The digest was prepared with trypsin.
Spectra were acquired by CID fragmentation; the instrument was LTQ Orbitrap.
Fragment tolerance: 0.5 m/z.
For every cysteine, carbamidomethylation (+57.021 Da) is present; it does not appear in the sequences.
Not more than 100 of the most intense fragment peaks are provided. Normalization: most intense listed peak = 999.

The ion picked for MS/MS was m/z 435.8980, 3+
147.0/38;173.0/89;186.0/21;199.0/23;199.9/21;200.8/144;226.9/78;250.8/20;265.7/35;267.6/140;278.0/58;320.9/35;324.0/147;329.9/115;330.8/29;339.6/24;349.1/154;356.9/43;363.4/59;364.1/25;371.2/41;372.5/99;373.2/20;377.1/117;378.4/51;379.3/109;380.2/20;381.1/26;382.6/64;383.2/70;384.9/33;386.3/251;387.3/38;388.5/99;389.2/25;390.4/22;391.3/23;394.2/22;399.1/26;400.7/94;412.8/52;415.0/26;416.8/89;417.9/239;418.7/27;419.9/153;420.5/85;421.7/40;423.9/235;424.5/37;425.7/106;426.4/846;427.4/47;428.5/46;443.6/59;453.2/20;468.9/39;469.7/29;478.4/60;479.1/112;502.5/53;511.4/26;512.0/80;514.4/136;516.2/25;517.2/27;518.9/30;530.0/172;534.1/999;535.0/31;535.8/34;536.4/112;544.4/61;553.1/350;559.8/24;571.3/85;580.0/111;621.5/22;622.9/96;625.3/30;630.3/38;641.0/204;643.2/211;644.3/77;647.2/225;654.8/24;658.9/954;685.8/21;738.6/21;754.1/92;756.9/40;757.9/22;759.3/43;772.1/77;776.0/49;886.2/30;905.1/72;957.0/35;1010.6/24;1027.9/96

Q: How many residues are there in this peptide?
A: A total of 12 residues.

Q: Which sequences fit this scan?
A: TVTVEEINAAMK, probability 0.99

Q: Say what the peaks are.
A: 278.0: y2, 349.1: y3, 419.9: y4, 534.1: y5, 267.6: y5++, 647.2: y6, 324.0: y6++, 388.5: y7++, 905.1: y8, 553.1: y10++, 200.8: b2, 530.0: b5, 658.9: b6, 329.9: b6++, 772.1: b7, 886.2: b8, 479.1: b9++, 514.4: b10++, 580.0: b11++, 512.0: b5-H2O, 641.0: b6-H2O, 754.1: b7-H2O, 571.3: b11-H2O++, 173.0: a2, 535.0: y5 isotope

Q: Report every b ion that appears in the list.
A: b2, b5, b6, b7, b8, b9, b10 and b11.

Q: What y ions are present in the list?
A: y2, y3, y4, y5, y6, y7, y8 and y10.